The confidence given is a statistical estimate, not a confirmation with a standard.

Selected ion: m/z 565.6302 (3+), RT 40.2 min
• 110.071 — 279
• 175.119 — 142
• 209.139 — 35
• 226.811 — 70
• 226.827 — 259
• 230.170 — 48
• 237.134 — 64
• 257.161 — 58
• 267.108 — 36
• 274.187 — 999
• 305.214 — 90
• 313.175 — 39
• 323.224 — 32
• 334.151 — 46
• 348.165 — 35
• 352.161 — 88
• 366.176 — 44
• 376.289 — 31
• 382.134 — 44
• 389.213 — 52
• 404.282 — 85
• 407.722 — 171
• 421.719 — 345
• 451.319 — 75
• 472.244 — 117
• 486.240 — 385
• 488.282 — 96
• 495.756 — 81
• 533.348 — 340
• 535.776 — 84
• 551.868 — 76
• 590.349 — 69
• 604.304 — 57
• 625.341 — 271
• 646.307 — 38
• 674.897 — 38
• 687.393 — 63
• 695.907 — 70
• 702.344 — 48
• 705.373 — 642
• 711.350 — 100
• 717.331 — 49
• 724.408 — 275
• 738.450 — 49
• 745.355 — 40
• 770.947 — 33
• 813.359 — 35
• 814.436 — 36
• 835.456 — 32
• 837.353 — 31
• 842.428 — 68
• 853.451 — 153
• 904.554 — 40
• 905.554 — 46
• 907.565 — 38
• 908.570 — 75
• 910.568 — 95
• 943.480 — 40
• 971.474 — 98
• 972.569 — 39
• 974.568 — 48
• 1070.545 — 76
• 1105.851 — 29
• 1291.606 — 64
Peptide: (tmtpro)-VGEDHEVHVDVR, almost certain, 99%
Mods: a TMTpro tag on the N-terminus
Molecular formula: C66[13C]7H116N20[15N]2O24
Precursor mass error: -1.2 ppm
Explained intensity: 71%
Backbone bonds with an ion: 10 of 11
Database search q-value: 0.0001
Stretches of unproven order: G2-E3
Interpreted peaks: y2 274.19, b4 705.37, b6^2 486.24, b5^2 421.72, H immonium 110.07, y6 724.41, y5 625.34, y7 853.45, y1 175.12, b10^2 711.35, b6 971.47, y4 488.28, tag ion 305.21, int(HVD) 352.16, b1 404.28, b7^2 535.78, y8^2 495.76, b7 1070.55, b3 590.35, b5 842.43, y11 1291.61, int(VH) 237.13, y2-NH3 257.16, b8^2 604.30, y3 389.21, b10-H2O^2 702.34, int(HEV) 366.18, int(EDH) 382.13, a6 943.48, y5^2 313.18, y11^2 646.31, a5 814.44, int(HE) 267.11, int(HEV-H2O) 348.17, int(VH-CO) 209.14, a1 376.29

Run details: Proteins were subjected to digestion with trypsin. MS instrument: Orbitrap Fusion Lumos.